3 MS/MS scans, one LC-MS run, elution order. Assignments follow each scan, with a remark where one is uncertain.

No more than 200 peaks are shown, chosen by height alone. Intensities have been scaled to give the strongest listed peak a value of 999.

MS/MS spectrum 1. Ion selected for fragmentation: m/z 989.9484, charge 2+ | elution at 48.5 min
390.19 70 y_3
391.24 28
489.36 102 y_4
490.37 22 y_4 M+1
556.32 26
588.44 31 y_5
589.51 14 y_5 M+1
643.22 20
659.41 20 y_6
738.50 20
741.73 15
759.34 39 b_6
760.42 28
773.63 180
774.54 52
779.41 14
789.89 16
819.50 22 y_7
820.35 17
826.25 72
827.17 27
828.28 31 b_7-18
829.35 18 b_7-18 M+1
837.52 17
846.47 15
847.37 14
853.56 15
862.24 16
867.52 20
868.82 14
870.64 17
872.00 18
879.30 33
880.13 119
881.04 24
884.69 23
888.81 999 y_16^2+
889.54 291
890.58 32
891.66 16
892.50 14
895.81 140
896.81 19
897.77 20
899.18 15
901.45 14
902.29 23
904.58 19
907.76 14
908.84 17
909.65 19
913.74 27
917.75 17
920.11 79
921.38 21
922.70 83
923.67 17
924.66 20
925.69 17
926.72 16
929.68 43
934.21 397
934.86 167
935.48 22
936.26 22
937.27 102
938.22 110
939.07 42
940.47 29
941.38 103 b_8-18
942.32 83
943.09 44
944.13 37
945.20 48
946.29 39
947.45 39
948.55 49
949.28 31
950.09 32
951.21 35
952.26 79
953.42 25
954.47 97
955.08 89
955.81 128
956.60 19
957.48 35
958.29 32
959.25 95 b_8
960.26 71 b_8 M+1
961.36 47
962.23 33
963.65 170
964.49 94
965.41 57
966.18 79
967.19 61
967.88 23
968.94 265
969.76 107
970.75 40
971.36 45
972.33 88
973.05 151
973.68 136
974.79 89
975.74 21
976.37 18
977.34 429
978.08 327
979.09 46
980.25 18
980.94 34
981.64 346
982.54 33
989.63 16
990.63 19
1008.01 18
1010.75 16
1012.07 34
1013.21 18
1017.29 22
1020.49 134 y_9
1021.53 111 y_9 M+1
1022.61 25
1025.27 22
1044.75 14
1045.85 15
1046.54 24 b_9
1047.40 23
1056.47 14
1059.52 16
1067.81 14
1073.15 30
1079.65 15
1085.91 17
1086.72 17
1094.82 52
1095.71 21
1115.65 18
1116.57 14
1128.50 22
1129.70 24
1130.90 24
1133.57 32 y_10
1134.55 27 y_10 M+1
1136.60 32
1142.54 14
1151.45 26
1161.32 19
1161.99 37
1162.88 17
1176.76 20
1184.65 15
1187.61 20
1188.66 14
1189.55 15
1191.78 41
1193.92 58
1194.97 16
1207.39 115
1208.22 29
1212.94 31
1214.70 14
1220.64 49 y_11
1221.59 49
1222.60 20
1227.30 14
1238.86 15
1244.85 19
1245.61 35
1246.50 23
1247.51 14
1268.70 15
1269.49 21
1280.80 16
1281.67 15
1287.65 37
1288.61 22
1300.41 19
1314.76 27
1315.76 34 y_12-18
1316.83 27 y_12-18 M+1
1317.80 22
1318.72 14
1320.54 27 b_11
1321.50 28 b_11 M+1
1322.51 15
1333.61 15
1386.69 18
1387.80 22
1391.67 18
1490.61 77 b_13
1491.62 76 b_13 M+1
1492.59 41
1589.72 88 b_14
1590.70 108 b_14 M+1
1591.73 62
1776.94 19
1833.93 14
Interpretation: [Carbamyl]-C[Carbamidomethyl]PTDELSLSNC[Carbamidomethyl]AVVNEK - 90%
Mods: carbamylation on the N-terminus, carbamidomethylation on C1 and carbamidomethylation on C11; Precursor mass error: +2.6 ppm

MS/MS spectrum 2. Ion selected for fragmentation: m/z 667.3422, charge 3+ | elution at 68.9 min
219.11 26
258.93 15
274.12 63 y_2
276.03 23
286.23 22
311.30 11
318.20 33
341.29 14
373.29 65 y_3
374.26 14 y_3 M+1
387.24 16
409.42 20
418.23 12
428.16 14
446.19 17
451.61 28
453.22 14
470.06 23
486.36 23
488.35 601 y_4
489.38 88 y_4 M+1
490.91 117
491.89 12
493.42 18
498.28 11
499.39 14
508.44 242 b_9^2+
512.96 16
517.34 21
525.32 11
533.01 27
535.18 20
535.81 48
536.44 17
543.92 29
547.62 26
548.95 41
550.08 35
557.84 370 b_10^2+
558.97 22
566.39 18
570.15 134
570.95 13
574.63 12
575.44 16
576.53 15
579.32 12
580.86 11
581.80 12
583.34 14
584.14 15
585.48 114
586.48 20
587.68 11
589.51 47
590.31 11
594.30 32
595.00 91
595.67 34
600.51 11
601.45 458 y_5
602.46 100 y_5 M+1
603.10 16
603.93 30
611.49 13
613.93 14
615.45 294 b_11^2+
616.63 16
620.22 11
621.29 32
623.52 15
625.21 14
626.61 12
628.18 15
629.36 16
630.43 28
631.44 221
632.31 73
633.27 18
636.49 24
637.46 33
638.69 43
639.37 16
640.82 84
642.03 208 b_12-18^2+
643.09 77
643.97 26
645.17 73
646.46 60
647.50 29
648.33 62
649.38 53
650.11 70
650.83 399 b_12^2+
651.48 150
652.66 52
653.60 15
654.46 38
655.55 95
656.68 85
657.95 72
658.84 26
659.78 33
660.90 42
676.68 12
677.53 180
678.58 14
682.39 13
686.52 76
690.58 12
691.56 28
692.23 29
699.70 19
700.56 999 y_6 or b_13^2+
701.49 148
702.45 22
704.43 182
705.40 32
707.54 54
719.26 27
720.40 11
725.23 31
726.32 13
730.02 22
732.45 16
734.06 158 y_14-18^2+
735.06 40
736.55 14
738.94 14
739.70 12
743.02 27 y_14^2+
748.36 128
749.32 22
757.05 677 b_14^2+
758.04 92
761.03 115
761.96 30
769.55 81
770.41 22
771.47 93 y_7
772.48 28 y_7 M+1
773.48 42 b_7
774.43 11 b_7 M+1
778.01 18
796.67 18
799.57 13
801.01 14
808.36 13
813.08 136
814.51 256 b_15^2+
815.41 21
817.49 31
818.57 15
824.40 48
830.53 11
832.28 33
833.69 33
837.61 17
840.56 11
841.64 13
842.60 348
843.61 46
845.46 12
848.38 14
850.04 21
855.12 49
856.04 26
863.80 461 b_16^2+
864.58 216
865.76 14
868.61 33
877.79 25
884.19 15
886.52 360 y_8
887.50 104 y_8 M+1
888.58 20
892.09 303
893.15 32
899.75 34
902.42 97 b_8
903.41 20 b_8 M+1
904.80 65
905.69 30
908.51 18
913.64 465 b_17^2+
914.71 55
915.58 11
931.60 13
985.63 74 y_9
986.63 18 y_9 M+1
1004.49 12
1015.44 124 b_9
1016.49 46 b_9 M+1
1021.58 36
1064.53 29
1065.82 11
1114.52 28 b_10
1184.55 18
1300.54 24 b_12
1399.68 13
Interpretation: [Carbamidomethyl]-GHYTEGAELVDAVLDVVR - 45% or GH[Carbamidomethyl]YTEGAELVDAVLDVVR - 25%
The fragments leave the site open.

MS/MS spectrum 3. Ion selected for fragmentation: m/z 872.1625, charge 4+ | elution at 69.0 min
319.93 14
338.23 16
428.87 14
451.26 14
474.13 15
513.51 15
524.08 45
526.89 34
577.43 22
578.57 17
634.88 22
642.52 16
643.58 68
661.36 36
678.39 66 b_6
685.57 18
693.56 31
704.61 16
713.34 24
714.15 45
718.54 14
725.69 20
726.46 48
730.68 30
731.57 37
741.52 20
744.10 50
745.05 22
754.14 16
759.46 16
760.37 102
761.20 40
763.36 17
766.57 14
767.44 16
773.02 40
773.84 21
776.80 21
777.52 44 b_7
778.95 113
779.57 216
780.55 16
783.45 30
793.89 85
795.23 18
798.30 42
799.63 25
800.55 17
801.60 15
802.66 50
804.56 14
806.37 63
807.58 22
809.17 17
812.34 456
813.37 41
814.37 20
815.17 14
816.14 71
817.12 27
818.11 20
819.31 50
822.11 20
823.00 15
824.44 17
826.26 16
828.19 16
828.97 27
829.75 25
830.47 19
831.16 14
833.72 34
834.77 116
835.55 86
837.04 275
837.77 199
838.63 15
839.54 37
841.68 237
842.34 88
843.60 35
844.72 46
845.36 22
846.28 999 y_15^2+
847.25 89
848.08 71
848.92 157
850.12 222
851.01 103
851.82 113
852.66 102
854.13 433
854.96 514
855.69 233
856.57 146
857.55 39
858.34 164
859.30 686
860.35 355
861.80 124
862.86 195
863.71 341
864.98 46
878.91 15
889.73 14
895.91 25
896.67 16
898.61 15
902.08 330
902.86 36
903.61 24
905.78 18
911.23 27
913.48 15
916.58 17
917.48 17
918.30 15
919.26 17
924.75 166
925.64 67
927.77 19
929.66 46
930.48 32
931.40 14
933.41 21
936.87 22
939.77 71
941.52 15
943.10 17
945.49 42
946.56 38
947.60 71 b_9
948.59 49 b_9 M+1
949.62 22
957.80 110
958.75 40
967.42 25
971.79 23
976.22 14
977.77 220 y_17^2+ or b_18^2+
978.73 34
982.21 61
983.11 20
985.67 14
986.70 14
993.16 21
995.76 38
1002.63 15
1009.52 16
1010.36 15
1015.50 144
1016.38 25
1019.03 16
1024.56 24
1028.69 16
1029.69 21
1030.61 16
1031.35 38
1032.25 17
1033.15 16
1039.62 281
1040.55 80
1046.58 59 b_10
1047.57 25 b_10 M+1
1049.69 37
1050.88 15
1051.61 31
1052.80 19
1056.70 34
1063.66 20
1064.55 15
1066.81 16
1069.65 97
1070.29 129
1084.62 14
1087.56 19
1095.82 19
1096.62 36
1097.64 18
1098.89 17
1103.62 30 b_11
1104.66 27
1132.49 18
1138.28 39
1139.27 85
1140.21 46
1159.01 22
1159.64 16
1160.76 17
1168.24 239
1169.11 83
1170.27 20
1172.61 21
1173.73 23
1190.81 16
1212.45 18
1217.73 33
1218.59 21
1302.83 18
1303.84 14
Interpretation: SSYLNIVGLVGSIDNDFC[Carbamidomethyl]GTDM[Carbamidomethyl]TIGTDSALHR - 30%

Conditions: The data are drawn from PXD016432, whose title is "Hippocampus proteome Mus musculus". Origin (species): Mus musculus. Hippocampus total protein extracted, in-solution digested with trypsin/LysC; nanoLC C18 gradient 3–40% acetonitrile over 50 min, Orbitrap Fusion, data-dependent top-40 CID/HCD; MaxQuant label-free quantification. The proteins were cleaved with trypsin. Recorded with CID fragmentation (instrument: Orbitrap Fusion ETD). The fragment scans are low resolution (about ±0.5 m/z).